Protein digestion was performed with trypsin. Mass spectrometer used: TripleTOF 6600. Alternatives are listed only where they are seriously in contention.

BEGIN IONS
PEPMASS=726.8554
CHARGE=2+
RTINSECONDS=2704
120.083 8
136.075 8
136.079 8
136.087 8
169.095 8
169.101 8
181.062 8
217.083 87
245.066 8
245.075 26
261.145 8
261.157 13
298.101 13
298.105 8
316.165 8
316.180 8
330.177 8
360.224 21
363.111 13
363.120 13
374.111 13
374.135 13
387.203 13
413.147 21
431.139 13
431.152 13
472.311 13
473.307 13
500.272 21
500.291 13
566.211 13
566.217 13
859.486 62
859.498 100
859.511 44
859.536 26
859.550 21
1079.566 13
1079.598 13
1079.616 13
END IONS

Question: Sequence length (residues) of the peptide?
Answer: Residue count: 13.

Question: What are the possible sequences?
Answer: DEEGYPAFALVNK (99%)

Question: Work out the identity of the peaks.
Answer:
120.083 → immonium F
136.075 → immonium Y
169.095 → int PA
217.083 → a2
245.075 → b2
261.157 → y2
316.165 → int PAF
360.224 → y3
374.111 → b3
387.203 → int PAFA
431.139 → b4
473.307 → y4
500.291 → int PAFAL
859.498 → y8
1079.598 → y10

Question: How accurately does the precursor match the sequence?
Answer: Compared with the calculated m/z (726.8539), the error amounts to +2.1 ppm.